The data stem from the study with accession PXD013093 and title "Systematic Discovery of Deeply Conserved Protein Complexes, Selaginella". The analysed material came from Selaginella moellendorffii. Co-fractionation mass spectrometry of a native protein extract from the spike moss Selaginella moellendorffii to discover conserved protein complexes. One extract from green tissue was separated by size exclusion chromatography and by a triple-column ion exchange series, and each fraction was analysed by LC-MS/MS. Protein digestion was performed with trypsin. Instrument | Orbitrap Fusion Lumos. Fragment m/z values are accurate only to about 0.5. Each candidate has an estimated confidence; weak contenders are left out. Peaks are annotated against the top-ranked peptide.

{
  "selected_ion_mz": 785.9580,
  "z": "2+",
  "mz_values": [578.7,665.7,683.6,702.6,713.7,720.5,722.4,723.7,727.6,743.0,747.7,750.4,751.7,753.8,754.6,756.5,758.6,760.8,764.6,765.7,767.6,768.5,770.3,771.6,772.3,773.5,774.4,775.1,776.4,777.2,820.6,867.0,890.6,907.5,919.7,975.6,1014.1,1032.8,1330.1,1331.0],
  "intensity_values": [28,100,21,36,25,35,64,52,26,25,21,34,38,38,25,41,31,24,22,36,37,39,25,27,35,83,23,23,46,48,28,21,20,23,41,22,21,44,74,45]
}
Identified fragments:
y12^2+: 665.7
b7: 751.7
precursor-H2O^2+: 777.2
y7: 820.6
y8: 919.7
y9: 1032.8
y12: 1330.1
y12 13C: 1331.0
First choice: KLPSILVDETSIQK
Certainty: fairly confident
Other candidates: -
Elemental formula: C70H123N17O23 | Theoretical neutral mass: 1569.8978 Da | Precursor error: +2.3 ppm | Intensity explained: 29% | Cleavages seen: 4 of 13 | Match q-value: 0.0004 | Protein match: Proteasome subunit alpha type (SELMODRAFT_177615, D8S7M6) | Protein's organism: Selaginella moellendorffii | Precursor neutral mass: 1569.901 Da | Stretches of unproven order: K1-L2, P3-I5, D8-K14